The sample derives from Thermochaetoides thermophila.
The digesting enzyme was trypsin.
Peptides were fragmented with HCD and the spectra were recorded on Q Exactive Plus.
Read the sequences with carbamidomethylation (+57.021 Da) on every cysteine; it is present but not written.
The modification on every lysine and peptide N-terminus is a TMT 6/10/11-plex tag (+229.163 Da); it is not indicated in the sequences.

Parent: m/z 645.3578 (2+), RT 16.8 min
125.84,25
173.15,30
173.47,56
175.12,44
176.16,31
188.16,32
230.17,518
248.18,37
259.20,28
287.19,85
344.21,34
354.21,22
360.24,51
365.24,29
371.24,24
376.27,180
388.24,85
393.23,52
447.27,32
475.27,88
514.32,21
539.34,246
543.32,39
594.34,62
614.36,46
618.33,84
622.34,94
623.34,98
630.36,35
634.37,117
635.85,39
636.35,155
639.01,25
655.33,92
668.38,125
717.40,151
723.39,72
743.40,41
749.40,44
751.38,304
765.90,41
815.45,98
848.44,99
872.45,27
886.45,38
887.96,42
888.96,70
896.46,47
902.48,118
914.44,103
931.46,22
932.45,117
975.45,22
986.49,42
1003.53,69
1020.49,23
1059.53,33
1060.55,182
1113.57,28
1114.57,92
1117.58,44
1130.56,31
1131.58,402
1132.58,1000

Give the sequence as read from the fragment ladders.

The precursor, m/z 645.3578 with charge state 2+, has neutral mass 1288.701 Da.

y series (read from the C-terminus; start 19.018, water plus a proton):
y1 376.27: +357.25 = K(+229.16)
y2 539.34: +163.07 = Y
y3 668.38: +129.04 = E
y4 815.45: +147.07 = F
y5 902.48: +87.03 = S
y6 1003.53: +101.05 = T
Step from the final y ion to the whole peptide (MH+): 286.18 = G with the terminal +229.16

b-ion ladder, read starting at the N-terminus, from a single proton (1.007):
b1 287.19: +286.18 = G with the terminal +229.16
b2 388.24: +101.05 = T
b3 475.27: +87.03 = S
b4 622.34: +147.07 = F
b5 751.38: +129.04 = E
b6 914.44: +163.06 = Y
Mass difference, last b ion to MH+ minus H2O: 357.26 = K(+229.16)

GTSFEYK, calculated mass 1288.707 Da, is the peptide that was matched.

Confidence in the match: confident, 99%
Assigned peaks: 230.17: intact tag, 259.20: a1, 287.19: b1, 360.24: a2, 376.27: y1, 388.24: b2, 447.27: a3, 475.27: b3, 539.34: y2, 594.34: a4, 622.34: b4, 636.35: precursor-H2O^2, 668.38: y3, 723.39: a5, 751.38: b5, 815.45: y4, 886.45: a6, 902.48: y5, 914.44: b6, 1003.53: y6